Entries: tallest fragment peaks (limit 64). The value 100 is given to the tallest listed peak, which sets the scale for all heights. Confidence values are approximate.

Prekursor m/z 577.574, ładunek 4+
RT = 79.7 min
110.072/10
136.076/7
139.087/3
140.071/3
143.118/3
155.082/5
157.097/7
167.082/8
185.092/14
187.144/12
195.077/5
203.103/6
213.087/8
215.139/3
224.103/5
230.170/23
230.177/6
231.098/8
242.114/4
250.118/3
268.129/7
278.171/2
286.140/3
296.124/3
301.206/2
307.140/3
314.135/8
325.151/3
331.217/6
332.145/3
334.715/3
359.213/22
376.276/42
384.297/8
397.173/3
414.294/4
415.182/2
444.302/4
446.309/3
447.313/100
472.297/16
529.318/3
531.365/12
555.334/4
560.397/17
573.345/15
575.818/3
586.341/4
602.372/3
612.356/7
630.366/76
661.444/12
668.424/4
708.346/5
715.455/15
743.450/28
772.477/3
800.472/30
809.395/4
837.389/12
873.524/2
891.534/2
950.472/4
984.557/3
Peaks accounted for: y1 (376.276), y2 (447.313), y3 (560.397), y4 (661.444), y6 (891.534), b1 (359.213), b2 (472.297), b3 (573.345), b4 (630.366), b5 (743.450), b6 (800.472), b8 (984.557), y5-H2O (772.477), y6-H2O (873.524), b3-H2O (555.334), b4-H2O (612.356), a1 (331.217), a2 (444.302), a4 (602.372), a5 (715.455), internal-GP (155.082), internal-PS-CO (157.097), internal-PS-H2O (167.082), internal-PS (185.092), internal-IT-CO (187.144), internal-TT (203.103), internal-TE-H2O (213.087), internal-IT (215.139), internal-GPS-H2O (224.103), internal-TE (231.098), internal-GPS (242.114), internal-PST-H2O (268.129), internal-PST (286.140), internal-TTE-H2O (314.135), internal-TTE (332.145), whole tag (230.170)
Sequence: [TMT6plex]-EITGIGPSTTTETETIAK[TMT6plex] (very strong, 99%)
Modified residues: a TMT 6/10/11-plex tag on the N-terminus and a TMT 6/10/11-plex tag on K18; Share of listed intensity explained: 81%; Bond coverage: 12 of 17; Protein match: Vacuolar protein sorting-associated protein 26A (VPS26A, O75436); Neutral mass: 2306.267 Da

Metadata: The specimen is from Homo sapiens. Sample conditions: run type: fraction series; material: cells; fraction: 3. The enzyme used for digestion was trypsin. Spectra were recorded on Q Exactive HF using HCD fragmentation.